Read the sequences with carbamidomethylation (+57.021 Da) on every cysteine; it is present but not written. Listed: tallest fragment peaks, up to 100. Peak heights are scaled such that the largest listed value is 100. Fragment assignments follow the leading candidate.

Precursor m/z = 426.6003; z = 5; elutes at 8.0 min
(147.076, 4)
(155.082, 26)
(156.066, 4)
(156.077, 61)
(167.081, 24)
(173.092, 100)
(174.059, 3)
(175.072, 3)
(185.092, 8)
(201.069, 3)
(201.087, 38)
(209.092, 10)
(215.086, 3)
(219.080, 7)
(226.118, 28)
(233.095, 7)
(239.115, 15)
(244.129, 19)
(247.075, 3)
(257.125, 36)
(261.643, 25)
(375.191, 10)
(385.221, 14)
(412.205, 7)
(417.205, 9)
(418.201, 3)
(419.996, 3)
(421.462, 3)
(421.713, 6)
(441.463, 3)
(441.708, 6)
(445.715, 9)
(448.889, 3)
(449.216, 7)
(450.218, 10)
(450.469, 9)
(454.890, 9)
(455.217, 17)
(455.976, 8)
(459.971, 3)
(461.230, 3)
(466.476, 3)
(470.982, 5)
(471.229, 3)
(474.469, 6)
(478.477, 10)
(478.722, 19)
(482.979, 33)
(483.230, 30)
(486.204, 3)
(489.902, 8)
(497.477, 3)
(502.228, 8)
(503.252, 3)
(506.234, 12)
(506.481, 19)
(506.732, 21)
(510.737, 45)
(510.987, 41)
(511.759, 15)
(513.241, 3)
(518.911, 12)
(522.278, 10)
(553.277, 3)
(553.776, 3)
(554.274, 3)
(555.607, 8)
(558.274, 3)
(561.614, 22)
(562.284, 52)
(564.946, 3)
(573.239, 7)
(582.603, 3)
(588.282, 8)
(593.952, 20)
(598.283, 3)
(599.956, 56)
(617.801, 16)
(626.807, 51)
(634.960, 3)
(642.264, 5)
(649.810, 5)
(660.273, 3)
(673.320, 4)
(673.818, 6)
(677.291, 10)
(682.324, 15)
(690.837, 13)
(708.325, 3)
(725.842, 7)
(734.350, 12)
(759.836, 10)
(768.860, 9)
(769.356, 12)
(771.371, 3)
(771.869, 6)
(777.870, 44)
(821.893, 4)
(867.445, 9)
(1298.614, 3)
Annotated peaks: 156.077 = y1 +H, 257.125 = y2 +T, 385.221 = y3 +K, 522.278 = y4 +H, 261.643 = y4²⁺, 511.759 = y8²⁺, 562.284 = y9²⁺ +T, 375.191 = y9³⁺, 626.807 = y10²⁺ +E, 418.201 = y10³⁺, 690.837 = y11²⁺ +Q, 734.350 = y12²⁺ +S, 489.902 = y12³⁺, 777.870 = y13²⁺ +S, 518.911 = y13³⁺, 561.614 = y14³⁺ +K, 599.956 = y15³⁺ +D, 201.087 = b2 +AE, 239.115 = y2-H2O, 503.252 = y8-NH3²⁺, 553.277 = y9-H2O²⁺, 553.776 = y9-NH3²⁺, 617.801 = y10-H2O²⁺, 682.324 = y11-NH3²⁺, 725.842 = y12-NH3²⁺, 768.860 = y13-H2O²⁺, 769.356 = y13-NH3²⁺, 173.092 = a2, 147.076 = int(SS-CO), 175.072 = int(SS), 219.080 = int(MD-CO), 244.129 = int(DK), 247.075 = int(MD), 554.274 = y9-NH3²⁺ M+1
Peptide call: AEMDKSSQETQRSEHKTH (prob. 0.99)
Mods: none; Theoretical neutral mass: 2127.9603 Da; Precursor error: +2.2 ppm; Backbone bonds with an ion: 13 of 17; Organism: Homo sapiens; Neutral mass: 2127.965 Da

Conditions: The sample is from Homo sapiens. Sample details: material: breast milk. The peptide ions were fragmented by HCD.